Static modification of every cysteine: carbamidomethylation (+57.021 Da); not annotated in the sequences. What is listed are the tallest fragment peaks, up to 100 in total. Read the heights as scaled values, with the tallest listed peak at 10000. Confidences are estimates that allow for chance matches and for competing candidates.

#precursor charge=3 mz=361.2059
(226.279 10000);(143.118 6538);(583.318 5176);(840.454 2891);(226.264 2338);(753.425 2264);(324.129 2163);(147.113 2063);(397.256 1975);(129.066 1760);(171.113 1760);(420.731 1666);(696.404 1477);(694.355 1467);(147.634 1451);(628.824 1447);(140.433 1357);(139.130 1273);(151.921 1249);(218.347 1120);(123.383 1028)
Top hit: AGLSGLGEHIK
Certainty: almost certain, 99%
Mods: none
Calculated mass: 1080.5928 Da
Explained intensity: 41%
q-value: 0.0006
Neutral mass: 1080.596 Da
Stretches of unproven order: A1-G2, G7-E8, H9-I10
Matched peaks: y1 at 147.11; y3 at 397.26; y5 at 583.32; y6 at 696.40; y7 at 753.43; y8 at 840.45; y8++ at 420.73; b2 at 129.07; GEH internal at 324.13

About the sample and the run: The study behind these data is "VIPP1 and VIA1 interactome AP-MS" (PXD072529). The study covers Synechocystis sp. PCC 6803 and Chlamydomonas reinhardtii. Experimental condition: extract: co-immunoprecipitation eluate, in-gel trypsin digest. Peptides were generated by digestion with trypsin. Fragment ions were generated by HCD.